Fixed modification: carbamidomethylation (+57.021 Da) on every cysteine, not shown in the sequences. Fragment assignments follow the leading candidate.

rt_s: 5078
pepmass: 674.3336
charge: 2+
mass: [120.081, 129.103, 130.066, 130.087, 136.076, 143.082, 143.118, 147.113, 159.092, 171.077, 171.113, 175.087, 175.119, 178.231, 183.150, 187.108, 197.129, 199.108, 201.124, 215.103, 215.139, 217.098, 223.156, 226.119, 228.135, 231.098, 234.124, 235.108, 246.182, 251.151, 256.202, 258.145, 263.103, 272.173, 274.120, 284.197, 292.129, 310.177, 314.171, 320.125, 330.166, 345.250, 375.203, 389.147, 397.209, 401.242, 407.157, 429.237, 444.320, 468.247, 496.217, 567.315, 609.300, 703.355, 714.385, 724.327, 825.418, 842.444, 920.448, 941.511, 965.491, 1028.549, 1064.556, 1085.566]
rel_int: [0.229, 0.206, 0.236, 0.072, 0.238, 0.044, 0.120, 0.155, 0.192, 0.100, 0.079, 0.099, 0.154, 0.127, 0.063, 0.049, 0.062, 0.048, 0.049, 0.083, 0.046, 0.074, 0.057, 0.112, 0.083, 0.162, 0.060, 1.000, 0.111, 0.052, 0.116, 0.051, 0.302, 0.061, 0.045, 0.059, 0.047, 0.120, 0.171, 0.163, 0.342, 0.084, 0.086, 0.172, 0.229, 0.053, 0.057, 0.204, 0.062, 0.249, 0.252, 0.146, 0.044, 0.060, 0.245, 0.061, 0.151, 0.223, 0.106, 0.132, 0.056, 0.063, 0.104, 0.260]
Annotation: immonium F 120.081 | y1-18 129.103 | y1-17 130.087 | immonium Y 136.076 | int. VA-28 143.118 | y1 147.113 | int. VA 171.113 | int. SV 187.108 | int. VQ 228.135 | a2 235.108 | int. VAS 258.145 | b2 263.103 | a3 292.129 | y2 310.177 | b3 320.125 | int. VQF 375.203 | b4-18 389.147 | y3 397.209 | b4 407.157 | y4 468.247 | y5 567.315 | y6 714.385 | y7-17 825.418 | y7 842.444 | y8 941.511 | y9 1028.549 | y10 1085.566
ID: N[Deamidated]FGSVQFVASYK
Est. probability: 0.98
Molecular formula: C63H90N14O19; Calculated mass: 1346.6507 Da; Mass error: +1.5 ppm; Explained intensity: 56%; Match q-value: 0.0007; Order not fixed by the main ion series: N1-F2

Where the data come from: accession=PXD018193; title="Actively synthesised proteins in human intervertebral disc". In terms of species, the sample is from Homo sapiens. Sample conditions: material: nucleus pulposus; treatment: ex vivo explant culture with heavy arginine and lysine in hypoxia (1% oxygen); time: 7 days; medium: arginine- and lysine-free alpha-MEM with 10% dialysed FBS, Arg6 and Lys4. The digestion used trypsin. Tandem mass spectra were obtained on Orbitrap Fusion Lumos by means of HCD fragmentation.